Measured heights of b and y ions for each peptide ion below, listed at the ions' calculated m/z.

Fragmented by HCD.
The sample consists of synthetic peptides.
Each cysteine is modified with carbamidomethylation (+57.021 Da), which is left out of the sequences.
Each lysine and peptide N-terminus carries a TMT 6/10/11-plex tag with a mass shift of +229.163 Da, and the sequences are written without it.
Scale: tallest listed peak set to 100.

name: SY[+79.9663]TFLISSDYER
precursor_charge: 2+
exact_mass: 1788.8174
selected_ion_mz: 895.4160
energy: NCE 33
mz: [175.119, 304.162, 317.202, 467.225, 560.232, 582.252, 661.280, 669.284, 756.316, 808.348, 869.400, 921.432, 982.484, 1034.516, 1129.552, 1230.600, 1323.607, 1473.630, 1486.670, 1615.713]
i: [67, 5, 18, 100, 11, 8, 11, 8, 45, 25, 23, 52, 11, 44, 10, 8, 30, 6, 4, 13]
ann: ["y1", "y2", "b1", "y3", "b2", "y4", "b3", "y5", "y6", "b4", "y7", "b5", "y8", "b6", "y9", "y10", "b9", "y11", "b10", "b11"]

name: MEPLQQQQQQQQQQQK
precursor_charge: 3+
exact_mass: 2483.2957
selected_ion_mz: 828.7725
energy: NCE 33
mz: [361.211, 376.276, 490.253, 504.334, 587.306, 632.393, 700.390, 760.451, 828.449, 828.934, 888.510, 956.507, 1016.569, 1084.566, 1144.627, 1212.624]
i: [6, 46, 55, 38, 17, 32, 56, 34, 73, 100, 25, 32, 14, 27, 7, 13]
ann: ["b1", "y1", "b2", "y2", "b3", "y3", "b4", "y4", "b5", "y11 2+", "y5", "b6", "y6", "b7", "y7", "b8"]

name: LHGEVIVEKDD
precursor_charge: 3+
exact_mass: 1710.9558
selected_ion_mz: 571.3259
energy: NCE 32
mz: [134.045, 240.660, 249.072, 269.171, 333.692, 343.254, 368.190, 383.226, 417.724, 439.768, 480.313, 489.303, 537.335, 553.824, 588.321, 606.330, 666.377, 685.362, 735.372, 765.446, 834.441, 878.530, 947.525, 1046.593]
i: [1, 4, 2, 6, 69, 3, 1, 100, 2, 19, 8, 4, 3, 3, 2, 28, 31, 2, 54, 37, 52, 11, 16, 3]
ann: ["y1", "b2 2+", "y2", "b3 2+", "b4 2+", "b1", "y4 2+", "b5 2+", "y5 2+", "b6 2+", "b2", "b7 2+", "b3", "b8 2+", "y8 2+", "y3", "b4", "y10 2+", "y4", "b5", "y5", "b6", "y6", "y7"]

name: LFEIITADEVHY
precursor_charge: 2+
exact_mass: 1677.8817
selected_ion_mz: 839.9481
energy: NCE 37
mz: [319.140, 343.254, 418.208, 490.323, 547.251, 619.365, 662.278, 732.449, 733.315, 749.411, 834.363, 845.533, 946.581, 1017.618, 1060.531, 1132.645, 1261.688, 1336.642, 1360.756]
i: [83, 19, 7, 16, 3, 74, 2, 100, 2, 4, 3, 78, 33, 13, 1, 67, 73, 2, 20]
ann: ["y2", "b1", "y3", "b2", "y4", "b3", "y5", "b4", "y6", "b11 2+", "y7", "b5", "b6", "b7", "y9", "b8", "b9", "y11", "b10"]

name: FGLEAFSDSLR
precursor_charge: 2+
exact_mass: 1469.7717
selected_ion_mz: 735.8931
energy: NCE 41
mz: [175.119, 288.203, 375.235, 377.239, 434.260, 490.262, 547.344, 577.294, 676.387, 724.362, 747.424, 795.400, 894.492, 924.442, 981.524, 1037.526, 1094.548, 1096.551, 1183.583]
i: [72, 9, 100, 23, 29, 9, 24, 5, 60, 7, 54, 25, 14, 8, 4, 4, 21, 23, 6]
ann: ["y1", "y2", "y3", "b1", "b2", "y4", "b3", "y5", "b4", "y6", "b5", "y7", "b6", "y8", "b7", "y9", "y10", "b8", "b9"]